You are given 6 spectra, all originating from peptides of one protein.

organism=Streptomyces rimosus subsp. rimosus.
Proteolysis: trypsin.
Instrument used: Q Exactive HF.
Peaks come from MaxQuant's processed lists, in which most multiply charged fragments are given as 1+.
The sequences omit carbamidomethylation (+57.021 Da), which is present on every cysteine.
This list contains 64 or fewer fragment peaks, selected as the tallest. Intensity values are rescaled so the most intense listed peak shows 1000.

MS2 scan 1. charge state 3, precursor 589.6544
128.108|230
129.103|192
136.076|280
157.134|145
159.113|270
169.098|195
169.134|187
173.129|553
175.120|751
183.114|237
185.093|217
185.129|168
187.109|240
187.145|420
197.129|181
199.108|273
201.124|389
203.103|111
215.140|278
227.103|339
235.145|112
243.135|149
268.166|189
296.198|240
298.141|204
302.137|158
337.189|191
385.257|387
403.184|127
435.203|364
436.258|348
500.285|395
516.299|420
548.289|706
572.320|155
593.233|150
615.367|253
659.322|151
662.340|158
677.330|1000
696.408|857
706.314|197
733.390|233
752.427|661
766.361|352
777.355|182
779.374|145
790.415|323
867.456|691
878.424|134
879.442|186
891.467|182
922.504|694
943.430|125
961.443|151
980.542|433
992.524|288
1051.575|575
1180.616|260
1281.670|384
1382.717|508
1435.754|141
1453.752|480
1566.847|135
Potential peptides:
1. VTLATTEAIDHVMPLR (prob. 0.99)
Matched peaks:
175.120  y1
867.456  y7
752.427  y6
1051.575  y9
173.129  a2
1382.717  b13
1453.752  y13
980.542  y8
516.299  y4
201.124  b2
385.257  y3
1281.670  y11
1180.616  y10
615.367  y5
296.198  b3-H2O
183.114  b2-H2O
302.137  internal TEA
1435.754  y13-H2O
1566.847  y14
403.184  internal ATTE

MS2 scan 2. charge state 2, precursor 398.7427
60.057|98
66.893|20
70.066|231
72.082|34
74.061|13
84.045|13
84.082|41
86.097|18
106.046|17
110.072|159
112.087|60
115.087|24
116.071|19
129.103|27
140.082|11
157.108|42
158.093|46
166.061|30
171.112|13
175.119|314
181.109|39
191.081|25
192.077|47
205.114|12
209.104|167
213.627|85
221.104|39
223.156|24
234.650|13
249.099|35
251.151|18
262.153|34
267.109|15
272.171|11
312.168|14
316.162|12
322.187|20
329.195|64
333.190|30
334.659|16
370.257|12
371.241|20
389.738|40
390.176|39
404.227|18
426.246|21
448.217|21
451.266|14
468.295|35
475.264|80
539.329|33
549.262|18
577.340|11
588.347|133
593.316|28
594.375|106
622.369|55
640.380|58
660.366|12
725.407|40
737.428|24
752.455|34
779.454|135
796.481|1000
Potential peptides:
1. RTAPPVR (prob. 0.99)
Matched peaks:
796.481  p
175.119  y1
70.066  imm. P
594.375  a6
213.627  b4^2
329.195  b3
112.087  imm. R-NH3
640.380  y6
622.369  b6
158.093  y1-NH3
157.108  y1-H2O
389.738  p-H2O^2
468.295  y4
72.082  imm. V
262.153  b5^2
539.329  y5
426.246  b4
371.241  y3
451.266  y4-NH3
312.168  b3-NH3
234.650  y4^2
74.061  imm. T
205.114  b4-NH3^2

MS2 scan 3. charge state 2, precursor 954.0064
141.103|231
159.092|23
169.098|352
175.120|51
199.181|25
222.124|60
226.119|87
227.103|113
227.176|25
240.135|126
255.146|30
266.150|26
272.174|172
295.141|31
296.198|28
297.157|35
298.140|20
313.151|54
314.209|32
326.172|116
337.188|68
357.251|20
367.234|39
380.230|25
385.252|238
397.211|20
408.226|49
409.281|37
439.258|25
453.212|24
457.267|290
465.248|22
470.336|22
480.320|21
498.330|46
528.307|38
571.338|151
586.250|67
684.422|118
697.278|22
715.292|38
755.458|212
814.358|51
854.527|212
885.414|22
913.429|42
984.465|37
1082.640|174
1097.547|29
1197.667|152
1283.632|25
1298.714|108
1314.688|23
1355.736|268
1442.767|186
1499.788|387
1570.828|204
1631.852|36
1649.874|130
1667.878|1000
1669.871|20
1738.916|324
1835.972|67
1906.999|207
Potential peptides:
1. APAPAGSGTDEVVALWLPR (prob. 0.99)
Matched peaks:
1667.878  y16
1499.788  y14
169.098  b2
1738.916  y17
1355.736  y12
141.103  a2
854.527  y7
755.458  y6
1906.999  p
1570.828  y15
1442.767  y13
1082.640  y9
272.174  y2
1197.667  y10
571.338  y4
1649.874  y16-H2O
240.135  b3
684.422  y5
1298.714  y11
226.119  internal PAG
337.188  b4
1835.972  y18
222.124  b3-H2O
313.151  internal PAGS
175.120  y1
408.226  b5
297.157  internal APAG
255.146  y2-NH3
266.150  internal PAP
380.230  a5
159.092  imm. W
465.248  b6

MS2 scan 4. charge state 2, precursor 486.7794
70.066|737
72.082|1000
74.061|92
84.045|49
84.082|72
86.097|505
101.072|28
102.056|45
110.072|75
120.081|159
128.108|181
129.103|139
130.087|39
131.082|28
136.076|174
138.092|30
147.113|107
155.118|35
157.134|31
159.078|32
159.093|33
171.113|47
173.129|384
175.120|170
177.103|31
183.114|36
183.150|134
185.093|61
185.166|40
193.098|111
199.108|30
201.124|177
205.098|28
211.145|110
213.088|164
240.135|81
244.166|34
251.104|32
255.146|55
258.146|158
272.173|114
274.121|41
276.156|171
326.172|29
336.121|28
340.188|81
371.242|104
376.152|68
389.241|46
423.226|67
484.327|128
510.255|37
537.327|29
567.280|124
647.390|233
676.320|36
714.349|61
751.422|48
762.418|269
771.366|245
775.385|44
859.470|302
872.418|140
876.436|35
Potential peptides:
1. LPDYLVPR (prob. 0.99)
Matched peaks:
72.082  imm. V
70.066  imm. P
86.097  imm. L/I
859.470  y7
762.418  y6
647.390  y5
136.076  imm. Y
175.120  y1
213.088  internal PD
183.150  a2
484.327  y4
272.173  y2
211.145  b2
371.242  y3
376.152  internal PDY
185.093  internal PD-CO
255.146  y2-NH3
326.172  b3

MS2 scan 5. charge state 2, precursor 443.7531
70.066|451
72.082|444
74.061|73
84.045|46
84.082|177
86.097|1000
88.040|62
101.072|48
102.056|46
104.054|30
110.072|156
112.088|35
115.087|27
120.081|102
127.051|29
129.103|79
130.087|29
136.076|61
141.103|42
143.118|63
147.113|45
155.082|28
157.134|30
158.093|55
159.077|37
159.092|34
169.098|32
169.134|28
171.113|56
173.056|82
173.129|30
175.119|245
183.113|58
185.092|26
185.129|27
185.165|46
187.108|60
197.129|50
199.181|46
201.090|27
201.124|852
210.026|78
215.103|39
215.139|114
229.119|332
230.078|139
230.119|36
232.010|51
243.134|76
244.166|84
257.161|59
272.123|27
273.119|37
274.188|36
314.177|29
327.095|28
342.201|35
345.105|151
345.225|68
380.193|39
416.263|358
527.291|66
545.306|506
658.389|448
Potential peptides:
1. DLLEAAVR (prob. 0.99)
Matched peaks:
86.097  imm. L/I
201.124  a2
545.306  y5
658.389  y6
72.082  imm. V
416.263  y4
229.119  b2
175.119  y1
215.139  internal LE-CO
243.134  internal LE
345.225  y3
527.291  y5-H2O
143.118  internal AV-CO
88.040  a1
257.161  y2-NH3
171.113  internal AV
158.093  y1-NH3
102.056  imm. E
84.045  imm. E-H2O
274.188  y2
112.088  imm. R-NH3
342.201  b3
272.123  internal EAA

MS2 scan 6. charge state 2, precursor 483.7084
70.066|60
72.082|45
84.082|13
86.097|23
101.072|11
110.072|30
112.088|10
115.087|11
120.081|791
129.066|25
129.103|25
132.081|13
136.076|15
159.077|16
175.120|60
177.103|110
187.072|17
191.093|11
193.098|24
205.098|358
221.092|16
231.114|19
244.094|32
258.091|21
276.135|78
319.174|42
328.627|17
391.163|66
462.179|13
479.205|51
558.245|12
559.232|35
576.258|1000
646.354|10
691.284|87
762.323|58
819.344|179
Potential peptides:
1. FGADPCGSR (prob. 0.99)
Matched peaks:
576.258  y5
120.081  imm. F
205.098  b2
819.344  y8
177.103  a2
691.284  y6
276.135  b3
391.163  b4
175.120  y1
70.066  imm. P
762.323  y7
479.205  y4
319.174  y3
559.232  y5-NH3
244.094  internal GAD
129.066  internal GA
258.091  internal PC
187.072  internal AD
159.077  internal AD-CO
462.179  y4-NH3
558.245  y5-H2O
101.072  internal GA-CO
112.088  imm. R-NH3

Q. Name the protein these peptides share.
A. Linear gramicidin synthase subunit B (lgrB1, A0ABY3YSQ8).